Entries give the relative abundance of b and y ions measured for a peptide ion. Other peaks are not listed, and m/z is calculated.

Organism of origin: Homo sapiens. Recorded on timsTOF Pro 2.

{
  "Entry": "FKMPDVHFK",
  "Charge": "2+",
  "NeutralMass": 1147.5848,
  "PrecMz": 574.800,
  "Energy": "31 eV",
  "ms2": [[276.171, 333, "b2"], [407.211, 151, "b3"], [431.240, 515, "y3"], [530.309, 379, "y4"], [619.291, 454, "b5"], [742.388, 999, "y6"], [855.418, 166, "b7"], [873.429, 711, "y7"]]
}

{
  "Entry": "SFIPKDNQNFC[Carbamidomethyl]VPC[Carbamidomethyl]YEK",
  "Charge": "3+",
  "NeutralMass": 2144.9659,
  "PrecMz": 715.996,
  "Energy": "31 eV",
  "ms2": [[235.108, 471, "b2"], [348.192, 471, "b3"], [465.738, 494, "b8++"], [522.759, 678, "b9++"], [596.293, 999, "b10++"], [672.789, 115, "y10++"], [696.302, 781, "y5"], [795.371, 126, "y6"], [899.898, 804, "y14++"], [955.401, 264, "y7"], [1044.511, 528, "b9"], [1102.470, 138, "y8"]]
}

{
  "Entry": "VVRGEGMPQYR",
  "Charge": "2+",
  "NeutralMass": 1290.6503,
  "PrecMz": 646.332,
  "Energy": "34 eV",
  "ms2": [[355.245, 534, "b3"], [466.241, 413, "y3"], [541.309, 172, "b5"], [563.294, 999, "y4"], [598.331, 224, "b6"], [729.371, 689, "b7"], [751.356, 913, "y6"], [937.420, 172, "y8"], [954.483, 362, "b9"], [1117.546, 758, "b10"]]
}

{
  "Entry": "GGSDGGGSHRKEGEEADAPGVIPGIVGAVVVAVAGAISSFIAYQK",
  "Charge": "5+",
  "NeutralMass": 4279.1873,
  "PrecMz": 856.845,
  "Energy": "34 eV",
  "ms2": [[438.235, 137, "y3"], [472.248, 506, "y8++"], [509.272, 137, "y4"], [628.338, 657, "y12++"], [849.359, 999, "b18++"], [856.456, 547, "y7"], [926.396, 164, "b20++"], [943.488, 630, "y8"], [975.930, 958, "b21++"], [1032.473, 150, "b22++"], [1056.572, 534, "y9"], [1109.136, 178, "y23++"], [1109.510, 534, "b24++"], [1127.609, 137, "y10"], [1166.052, 438, "b25++"], [1184.631, 287, "y11"], [1255.668, 301, "y12"], [1354.737, 287, "y13"], [1378.684, 329, "b30++"]]
}

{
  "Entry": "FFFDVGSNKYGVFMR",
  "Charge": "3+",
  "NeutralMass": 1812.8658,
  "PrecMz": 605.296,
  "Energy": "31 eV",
  "ms2": [[306.159, 546, "y2"], [450.742, 999, "y7++"], [453.228, 133, "y3"], [551.279, 133, "y9++"], [552.296, 133, "y4"], [579.790, 453, "y10++"], [609.318, 586, "y5"], [629.324, 400, "y11++"], [686.838, 400, "y12++"], [760.372, 453, "y13++"], [772.381, 786, "y6"], [833.906, 346, "y14++"], [1014.519, 280, "y8"]]
}

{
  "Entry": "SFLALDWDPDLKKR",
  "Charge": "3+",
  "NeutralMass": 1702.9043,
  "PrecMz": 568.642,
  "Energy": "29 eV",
  "ms2": [[235.108, 456, "b2"], [303.214, 398, "y2"], [330.214, 562, "y5++"], [348.192, 116, "b3"], [378.740, 902, "y6++"], [419.229, 213, "b4"], [431.309, 233, "y3"], [436.253, 204, "y7++"], [529.293, 369, "y8++"], [532.313, 252, "b5"], [544.393, 582, "y4"], [586.807, 611, "y9++"], [643.349, 271, "y10++"], [659.420, 97, "y5"], [678.867, 427, "y11++"], [735.409, 989, "y12++"], [756.473, 999, "y6"], [871.500, 562, "y7"], [1057.579, 204, "y8"], [1172.606, 145, "y9"]]
}

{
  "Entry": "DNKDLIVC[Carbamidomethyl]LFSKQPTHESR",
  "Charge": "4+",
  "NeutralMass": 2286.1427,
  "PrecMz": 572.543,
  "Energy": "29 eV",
  "ms2": [[391.194, 578, "y3"], [491.757, 937, "y8++"], [528.253, 156, "y4"], [535.273, 406, "y9++"], [586.283, 156, "b5"], [608.807, 375, "y10++"], [609.813, 562, "b10++"], [665.349, 375, "y11++"], [699.367, 172, "b6"], [726.353, 187, "y6"], [745.364, 671, "y12++"], [781.406, 999, "b13++"], [1069.538, 343, "y9"], [1218.619, 328, "b10"]]
}

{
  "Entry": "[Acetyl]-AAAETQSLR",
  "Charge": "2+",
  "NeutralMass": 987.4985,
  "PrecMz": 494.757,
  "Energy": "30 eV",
  "ms2": [[175.119, 999, "y1"], [375.235, 476, "y3"], [503.294, 440, "y4"], [604.341, 309, "y5"], [733.384, 999, "y6"]]
}

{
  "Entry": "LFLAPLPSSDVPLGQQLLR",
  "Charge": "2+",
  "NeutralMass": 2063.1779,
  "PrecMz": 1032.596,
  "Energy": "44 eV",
  "ms2": [[261.160, 393, "b2"], [374.244, 934, "b3"], [445.281, 393, "b4"], [542.334, 393, "b5"], [655.418, 934, "b6"], [714.426, 164, "y6"], [924.562, 328, "y8"], [1023.631, 999, "y9"], [1140.630, 852, "b11"], [1312.722, 164, "y12"], [1409.775, 164, "y13"], [1619.911, 229, "y15"]]
}

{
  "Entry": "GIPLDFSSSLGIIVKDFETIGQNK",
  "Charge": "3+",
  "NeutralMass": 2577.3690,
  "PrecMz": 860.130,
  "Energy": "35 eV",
  "ms2": [[381.250, 259, "b4"], [446.236, 917, "y4"], [496.277, 282, "b5"], [590.304, 400, "y10++"], [643.345, 729, "b6"], [696.380, 282, "y12++"], [781.433, 118, "y14++"], [881.491, 129, "y16++"], [904.441, 776, "b9"], [925.007, 517, "y17++"], [968.523, 153, "y18++"], [1010.536, 165, "b19++"], [1017.525, 270, "b10"], [1042.057, 118, "y19++"], [1099.571, 341, "y20++"], [1156.113, 681, "y21++"], [1179.600, 611, "y10"], [1204.639, 999, "y22++"], [1278.669, 153, "y11"]]
}